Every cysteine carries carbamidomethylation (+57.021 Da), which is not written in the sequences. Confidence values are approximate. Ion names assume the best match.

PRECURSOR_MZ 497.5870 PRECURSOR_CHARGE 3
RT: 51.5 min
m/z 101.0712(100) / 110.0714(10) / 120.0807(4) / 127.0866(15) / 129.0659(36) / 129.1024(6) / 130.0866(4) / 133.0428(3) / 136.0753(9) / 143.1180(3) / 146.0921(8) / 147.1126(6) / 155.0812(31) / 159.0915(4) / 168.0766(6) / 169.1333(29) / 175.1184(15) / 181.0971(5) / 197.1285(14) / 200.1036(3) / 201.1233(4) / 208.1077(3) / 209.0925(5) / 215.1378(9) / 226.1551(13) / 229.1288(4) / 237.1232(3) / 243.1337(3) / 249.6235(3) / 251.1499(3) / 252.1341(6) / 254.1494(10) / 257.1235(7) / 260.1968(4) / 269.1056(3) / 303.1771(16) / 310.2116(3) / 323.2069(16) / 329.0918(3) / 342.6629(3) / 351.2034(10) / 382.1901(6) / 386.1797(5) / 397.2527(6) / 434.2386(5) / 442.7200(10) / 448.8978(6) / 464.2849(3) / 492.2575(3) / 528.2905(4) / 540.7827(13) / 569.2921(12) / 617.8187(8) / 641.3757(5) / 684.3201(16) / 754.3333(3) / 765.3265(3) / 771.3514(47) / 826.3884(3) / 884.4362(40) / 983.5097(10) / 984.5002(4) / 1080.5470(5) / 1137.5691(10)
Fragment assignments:
* 175.12 = y1
* 303.18 = y2
* 684.32 = y4
* 342.66 = y4++
* 771.35 = y5
* 386.18 = y5++
* 884.44 = y6
* 442.72 = y6++
* 983.51 = y7
* 492.26 = y7++
* 1080.55 = y8
* 540.78 = y8++
* 1137.57 = y9
* 569.29 = y9++
* 617.82 = y10++
* 129.07 = b2
* 257.12 = b3
* 754.33 = y5-NH3
* 101.07 = a2
* 229.13 = a3
* 127.09 = internal PG-CO
* 155.08 = internal PG
* 169.13 = internal PV-CO
* 197.13 = internal PV
* 200.10 = internal AQ
* 201.12 = internal LS
* 252.13 = internal PGP
* 254.15 = internal GPV
* 351.20 = internal PGPV
* 136.08 = immonium Y
* 159.09 = immonium W
Suggested sequence: GAQPGPVLSW(+31.99)YQR (confidence 0.85); or another sequence or form (confidence 0.15)
Elemental formula: C67H99N19O20
Precursor error: +5.2 ppm
Bonds covered: 10 of 12
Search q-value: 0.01
Observed mass: 1489.739 Da
Stretches of unproven order: G1-A2, W10-Y11

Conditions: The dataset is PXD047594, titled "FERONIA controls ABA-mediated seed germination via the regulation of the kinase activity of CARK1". Organism(s): Arabidopsis thaliana. Recorded for this sample: material: immunoprecipitated protein; extract: immunoprecipitation, tryptic digest. Peptides were produced with trypsin as the protease. The spectra come from Q Exactive HF, and fragmentation was by HCD.